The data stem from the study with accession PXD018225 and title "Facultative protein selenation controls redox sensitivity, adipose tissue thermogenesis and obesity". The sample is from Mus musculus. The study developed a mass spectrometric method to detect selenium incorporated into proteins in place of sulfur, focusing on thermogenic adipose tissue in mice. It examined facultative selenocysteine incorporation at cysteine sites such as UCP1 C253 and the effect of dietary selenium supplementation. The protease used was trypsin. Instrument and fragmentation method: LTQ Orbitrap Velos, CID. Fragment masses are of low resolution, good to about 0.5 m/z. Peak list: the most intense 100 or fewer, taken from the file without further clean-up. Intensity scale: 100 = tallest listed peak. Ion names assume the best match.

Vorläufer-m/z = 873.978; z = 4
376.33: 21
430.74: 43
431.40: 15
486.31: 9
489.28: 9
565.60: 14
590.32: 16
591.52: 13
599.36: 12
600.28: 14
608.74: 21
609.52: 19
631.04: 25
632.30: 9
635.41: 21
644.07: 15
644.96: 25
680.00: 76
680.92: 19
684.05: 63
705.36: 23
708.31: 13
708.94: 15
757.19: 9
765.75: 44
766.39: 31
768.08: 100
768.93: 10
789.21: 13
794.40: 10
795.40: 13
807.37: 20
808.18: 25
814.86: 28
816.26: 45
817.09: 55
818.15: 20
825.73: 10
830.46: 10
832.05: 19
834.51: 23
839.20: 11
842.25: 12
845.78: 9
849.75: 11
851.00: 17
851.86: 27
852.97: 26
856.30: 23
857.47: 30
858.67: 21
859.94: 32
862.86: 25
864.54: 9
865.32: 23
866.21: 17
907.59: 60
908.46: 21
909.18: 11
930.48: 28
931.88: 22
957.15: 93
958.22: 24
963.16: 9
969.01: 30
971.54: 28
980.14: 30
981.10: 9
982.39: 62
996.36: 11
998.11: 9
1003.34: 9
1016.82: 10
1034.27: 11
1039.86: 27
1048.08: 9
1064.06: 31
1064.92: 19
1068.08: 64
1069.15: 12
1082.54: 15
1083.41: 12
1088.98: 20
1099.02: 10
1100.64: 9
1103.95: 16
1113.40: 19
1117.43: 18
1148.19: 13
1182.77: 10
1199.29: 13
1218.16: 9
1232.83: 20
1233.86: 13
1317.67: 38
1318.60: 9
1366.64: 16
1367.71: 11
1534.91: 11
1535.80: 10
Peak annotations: {"376.33": "y1 +K(tmt)", "489.28": "y2 +I", "590.32": "y3 +T", "705.36": "y4 +D", "834.51": "y5 +E", "971.54": "y6 +H", "1366.64": "y10", "684.05": "y10++", "1534.91": "y12 +PA", "768.08": "y12++", "931.88": "y15++ +LS(fo)V", "982.39": "y16++ +T", "1068.08": "y18++ +GD", "1182.77": "y21++ +SAA", "1218.16": "y22++ +A", "1317.67": "y24++ +TP", "430.74": "b4++", "565.60": "b7++ +TPA", "680.00": "b10++ +SAA", "766.39": "b12++ +GD", "980.14": "b16++", "1064.06": "b18++ +PA", "1148.19": "b20++ +PA", "1082.54": "y7-NH3", "930.48": "b15++ or b24+++", "1083.41": "y7-NH3 isotope", "1367.71": "y10 isotope", "1535.80": "y12 isotope"}
ID: (tmt)-TK(tmt)GDTPASAAGDTLS(fo)VPAPAVQHEDTIK(tmt) - 55%; or (tmt)-TK(tmt)GDTPASAAGDT(fo)LSVPAPAVQHEDTIK(tmt) - 35%
The doubt is over which residue is modified.